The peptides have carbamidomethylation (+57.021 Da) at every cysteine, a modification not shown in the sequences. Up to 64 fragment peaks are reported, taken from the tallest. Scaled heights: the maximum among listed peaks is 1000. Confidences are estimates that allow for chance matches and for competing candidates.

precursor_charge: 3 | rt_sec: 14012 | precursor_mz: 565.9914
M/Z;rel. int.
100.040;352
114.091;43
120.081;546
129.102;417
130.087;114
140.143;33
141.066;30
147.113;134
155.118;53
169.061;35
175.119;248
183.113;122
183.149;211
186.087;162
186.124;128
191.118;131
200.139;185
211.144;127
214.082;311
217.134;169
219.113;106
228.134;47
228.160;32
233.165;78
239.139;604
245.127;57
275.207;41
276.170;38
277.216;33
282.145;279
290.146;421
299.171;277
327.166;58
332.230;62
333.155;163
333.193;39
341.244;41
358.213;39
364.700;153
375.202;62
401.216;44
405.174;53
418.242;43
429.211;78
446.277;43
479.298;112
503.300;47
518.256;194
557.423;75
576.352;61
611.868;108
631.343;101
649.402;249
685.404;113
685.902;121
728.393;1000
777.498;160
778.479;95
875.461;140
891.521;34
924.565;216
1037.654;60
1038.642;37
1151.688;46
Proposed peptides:
1. [+42.0106]-GNIFANLFKGLFGKK | near certain, 99%
Elemental formula: C82H126N20O19; Error: +0.9 ppm; Intensity explained: 43%; Protein's organism: Homo sapiens; Residues whose order the peaks leave open: G10-L11
Explained peaks:
147.113  y(1)+
275.207  y(2)+
332.230  y(3)+
479.298  y(4)+
649.402  y(6)+
777.498  y(7)+
924.565  y(8)+
1037.654  y(9)+
1151.688  y(10)+
576.352  y(10)++
611.868  y(11)++
685.404  y(12)++
100.040  b(1)+
214.082  b(2)+
327.166  b(3)+
129.102  y(1)-H2O+
130.087  y(1)-NH3+
186.087  a(2)+
299.171  a(3)+
333.155  int FAN
333.193  int FKG
375.202  int NIF
446.277  int LFKG
503.300  int NLFK
120.081  imm F
685.902  y(12)++ isotope

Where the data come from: The sample derives from Homo sapiens. Conditions of this sample: material: primary fibroblasts; treatment: untreated control; extract: cytoplasmic fraction; method: LC-MS/MS data-dependent, Q Exactive, label-free. Digestion protease: trypsin. The fragmentation method was HCD.